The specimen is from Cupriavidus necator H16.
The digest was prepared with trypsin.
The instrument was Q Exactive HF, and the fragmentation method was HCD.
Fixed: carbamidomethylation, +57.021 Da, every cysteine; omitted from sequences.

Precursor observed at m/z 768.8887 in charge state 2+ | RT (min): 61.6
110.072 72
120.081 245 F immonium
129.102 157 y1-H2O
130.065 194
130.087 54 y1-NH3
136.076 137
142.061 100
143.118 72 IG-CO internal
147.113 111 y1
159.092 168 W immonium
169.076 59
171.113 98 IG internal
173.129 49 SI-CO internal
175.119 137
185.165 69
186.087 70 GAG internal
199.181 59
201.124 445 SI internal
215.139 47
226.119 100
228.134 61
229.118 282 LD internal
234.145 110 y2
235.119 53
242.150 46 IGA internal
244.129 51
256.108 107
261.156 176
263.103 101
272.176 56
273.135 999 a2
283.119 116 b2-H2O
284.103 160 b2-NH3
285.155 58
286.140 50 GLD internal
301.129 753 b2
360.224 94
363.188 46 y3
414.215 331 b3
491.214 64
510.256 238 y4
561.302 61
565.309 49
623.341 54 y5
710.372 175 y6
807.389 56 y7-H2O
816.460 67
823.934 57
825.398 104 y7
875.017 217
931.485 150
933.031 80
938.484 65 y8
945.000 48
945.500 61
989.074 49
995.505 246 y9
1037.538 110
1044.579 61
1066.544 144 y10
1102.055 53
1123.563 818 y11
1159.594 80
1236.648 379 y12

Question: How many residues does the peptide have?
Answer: Its length is 14 residues.

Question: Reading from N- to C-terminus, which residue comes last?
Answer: Residue: lysine (K).

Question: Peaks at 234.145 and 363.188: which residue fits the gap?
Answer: The observed gap, 129.043, agrees with the residue mass of glutamate (E), 129.043.

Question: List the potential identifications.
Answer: NWIGAGLDSIFESK - 99%

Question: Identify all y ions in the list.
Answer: y1, y2, y3, y4, y5, y6, y7, y8, y9, y10, y11 and y12.

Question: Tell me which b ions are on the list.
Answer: b2 and b3.

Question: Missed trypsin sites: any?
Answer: No missed sites.

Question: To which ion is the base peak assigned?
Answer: m/z 273.135 corresponds to a2, i.e. the first 2 residues (NW), charge 1+, minus CO.